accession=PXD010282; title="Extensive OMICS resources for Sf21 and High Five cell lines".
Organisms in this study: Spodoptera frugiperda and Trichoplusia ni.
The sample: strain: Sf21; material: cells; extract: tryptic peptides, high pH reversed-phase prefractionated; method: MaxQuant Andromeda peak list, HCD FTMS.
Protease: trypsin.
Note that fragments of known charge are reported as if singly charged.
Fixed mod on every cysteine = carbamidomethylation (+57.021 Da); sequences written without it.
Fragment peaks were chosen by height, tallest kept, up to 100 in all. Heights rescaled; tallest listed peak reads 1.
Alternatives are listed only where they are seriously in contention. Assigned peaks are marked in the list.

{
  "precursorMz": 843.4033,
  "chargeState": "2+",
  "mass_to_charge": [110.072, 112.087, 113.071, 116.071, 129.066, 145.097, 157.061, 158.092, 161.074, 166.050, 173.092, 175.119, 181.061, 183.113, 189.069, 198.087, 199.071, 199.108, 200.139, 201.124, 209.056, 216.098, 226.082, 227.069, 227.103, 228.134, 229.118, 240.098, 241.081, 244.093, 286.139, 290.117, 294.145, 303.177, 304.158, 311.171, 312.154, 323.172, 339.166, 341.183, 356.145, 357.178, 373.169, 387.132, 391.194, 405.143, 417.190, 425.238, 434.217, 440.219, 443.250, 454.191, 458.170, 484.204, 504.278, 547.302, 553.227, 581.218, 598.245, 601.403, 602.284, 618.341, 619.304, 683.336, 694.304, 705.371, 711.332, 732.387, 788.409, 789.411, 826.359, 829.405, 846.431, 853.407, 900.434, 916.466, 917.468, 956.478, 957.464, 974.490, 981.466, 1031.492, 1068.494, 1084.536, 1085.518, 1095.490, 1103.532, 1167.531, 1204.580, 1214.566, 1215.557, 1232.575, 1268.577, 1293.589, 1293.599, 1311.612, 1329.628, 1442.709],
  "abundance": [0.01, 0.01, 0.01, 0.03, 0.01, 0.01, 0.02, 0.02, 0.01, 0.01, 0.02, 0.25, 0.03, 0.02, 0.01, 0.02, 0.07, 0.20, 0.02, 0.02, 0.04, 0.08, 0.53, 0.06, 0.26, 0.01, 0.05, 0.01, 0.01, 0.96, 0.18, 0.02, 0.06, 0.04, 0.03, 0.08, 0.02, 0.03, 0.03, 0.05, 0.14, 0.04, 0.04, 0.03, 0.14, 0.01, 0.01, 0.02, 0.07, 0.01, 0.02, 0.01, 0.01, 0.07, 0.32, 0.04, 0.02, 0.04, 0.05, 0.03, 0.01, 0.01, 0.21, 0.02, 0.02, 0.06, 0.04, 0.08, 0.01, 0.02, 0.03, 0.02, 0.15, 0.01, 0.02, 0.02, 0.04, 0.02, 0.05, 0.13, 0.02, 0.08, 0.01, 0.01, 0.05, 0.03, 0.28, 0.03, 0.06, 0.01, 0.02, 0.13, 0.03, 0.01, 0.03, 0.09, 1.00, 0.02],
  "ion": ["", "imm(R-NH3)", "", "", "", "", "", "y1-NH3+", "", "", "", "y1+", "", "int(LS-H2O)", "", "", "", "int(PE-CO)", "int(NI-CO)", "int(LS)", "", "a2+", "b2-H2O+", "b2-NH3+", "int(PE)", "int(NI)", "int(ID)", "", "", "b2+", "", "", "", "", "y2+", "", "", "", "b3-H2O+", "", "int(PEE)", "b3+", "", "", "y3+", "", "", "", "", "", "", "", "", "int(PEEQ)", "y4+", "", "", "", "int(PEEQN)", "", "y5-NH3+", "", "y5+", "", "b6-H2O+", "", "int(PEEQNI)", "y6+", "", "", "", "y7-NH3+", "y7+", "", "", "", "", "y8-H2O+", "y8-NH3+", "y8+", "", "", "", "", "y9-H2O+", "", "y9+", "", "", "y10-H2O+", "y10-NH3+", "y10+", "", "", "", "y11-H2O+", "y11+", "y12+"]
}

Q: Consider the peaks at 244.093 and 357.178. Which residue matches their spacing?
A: The gap amounts to 113.085; the matching residue is leucine or isoleucine (L/I) at residue mass 113.084.

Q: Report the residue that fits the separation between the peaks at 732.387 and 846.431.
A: Peak-to-peak difference 114.044; matches asparagine (N), residue mass 114.043.

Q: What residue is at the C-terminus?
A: Arginine, written R.

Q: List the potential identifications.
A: ENIPEEQNIDLSER (99%)

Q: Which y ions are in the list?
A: y1, y2, y3, y4, y5, y6, y7, y8, y9, y10, y11 and y12.